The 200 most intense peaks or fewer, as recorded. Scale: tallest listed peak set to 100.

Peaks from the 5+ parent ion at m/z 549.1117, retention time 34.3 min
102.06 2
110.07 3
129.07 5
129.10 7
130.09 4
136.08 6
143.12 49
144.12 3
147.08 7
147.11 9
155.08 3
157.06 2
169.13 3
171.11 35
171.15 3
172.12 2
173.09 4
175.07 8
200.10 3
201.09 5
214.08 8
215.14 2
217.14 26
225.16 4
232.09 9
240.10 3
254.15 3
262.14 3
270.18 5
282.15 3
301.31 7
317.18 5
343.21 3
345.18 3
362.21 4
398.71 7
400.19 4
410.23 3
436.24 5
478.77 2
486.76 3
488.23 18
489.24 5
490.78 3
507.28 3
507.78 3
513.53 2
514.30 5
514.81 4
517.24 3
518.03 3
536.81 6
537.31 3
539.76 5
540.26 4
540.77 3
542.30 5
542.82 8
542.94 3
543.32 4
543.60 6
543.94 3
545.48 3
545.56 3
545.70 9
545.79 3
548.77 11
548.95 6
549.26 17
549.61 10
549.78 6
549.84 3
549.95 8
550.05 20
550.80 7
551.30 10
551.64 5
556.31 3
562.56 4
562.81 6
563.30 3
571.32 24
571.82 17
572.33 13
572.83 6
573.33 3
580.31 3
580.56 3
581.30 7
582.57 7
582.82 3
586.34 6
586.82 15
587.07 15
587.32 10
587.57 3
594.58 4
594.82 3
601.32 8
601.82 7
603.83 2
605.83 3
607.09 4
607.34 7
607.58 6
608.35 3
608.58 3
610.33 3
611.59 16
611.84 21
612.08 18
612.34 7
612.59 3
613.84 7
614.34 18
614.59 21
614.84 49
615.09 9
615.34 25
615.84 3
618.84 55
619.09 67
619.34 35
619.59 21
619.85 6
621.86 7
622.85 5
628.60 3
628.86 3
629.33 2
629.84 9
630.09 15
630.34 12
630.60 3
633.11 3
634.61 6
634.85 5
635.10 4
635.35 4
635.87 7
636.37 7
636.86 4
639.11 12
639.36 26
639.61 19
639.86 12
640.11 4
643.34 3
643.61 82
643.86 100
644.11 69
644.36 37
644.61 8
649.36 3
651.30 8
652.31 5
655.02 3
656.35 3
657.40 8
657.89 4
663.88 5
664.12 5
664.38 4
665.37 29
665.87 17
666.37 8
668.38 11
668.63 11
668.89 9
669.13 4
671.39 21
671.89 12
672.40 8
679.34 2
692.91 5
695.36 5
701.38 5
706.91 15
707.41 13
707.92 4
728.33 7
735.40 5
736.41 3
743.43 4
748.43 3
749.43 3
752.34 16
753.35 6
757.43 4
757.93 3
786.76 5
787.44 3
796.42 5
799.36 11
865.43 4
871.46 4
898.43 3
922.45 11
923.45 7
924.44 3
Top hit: AVVPPARPRPTQAATSGGPERTALGRK - 0.90
Modified residues: none; Intensity explained: 25%; Protein match: Capping protein inhibiting regulator of actin like (Cracdl, E9Q3M9); Species: Mus musculus; Neutral mass: 2740.522 Da; Order not fixed by the main ion series: A1-V2, P4-Q12, P19-R26
Fragment assignments: 102.06: Imm-E, 129.10: y1-H2O, 130.09: y1-NH3, 143.12: a2, 144.12: a2 13C, 147.11: y1, 171.11: b2, 172.12: b2 13C, 270.18: b3, 343.21: y9+++, 362.21: y10+++, 410.23: y12+++, 514.30: y9++, 514.81: y9++ 13C, 542.82: y10++, 543.32: y10++ 13C, 545.70: prec-NH3^5, 562.81: y11-NH3++, 571.32: y11++, 571.82: y11++ 13C, 572.33: y11++ 13C2, 572.83: y11++ 13C3, 605.83: y12-H2O++, 614.84: y12++, 615.34: y12++ 13C, 615.84: y12++ 13C2, 635.87: b12++, 636.37: b12++ 13C, 656.35: y13-H2O++, 665.37: y13++, 665.87: y13++ 13C, 666.37: y13++ 13C2, 668.38: internal PERTAL, 671.39: b13++, 671.89: b13++ 13C, 672.40: b13++ 13C2, 706.91: b14++, 707.41: b14++ 13C, 707.92: b14++ 13C2, 748.43: b15-H2O++, 757.43: b15++, 757.93: b15++ 13C

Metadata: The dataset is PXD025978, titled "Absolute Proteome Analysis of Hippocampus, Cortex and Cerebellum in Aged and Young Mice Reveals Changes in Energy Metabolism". Organism(s): Mus musculus. Protease: trypsin. Precursors were fragmented using HCD; instrument: Q Exactive HF.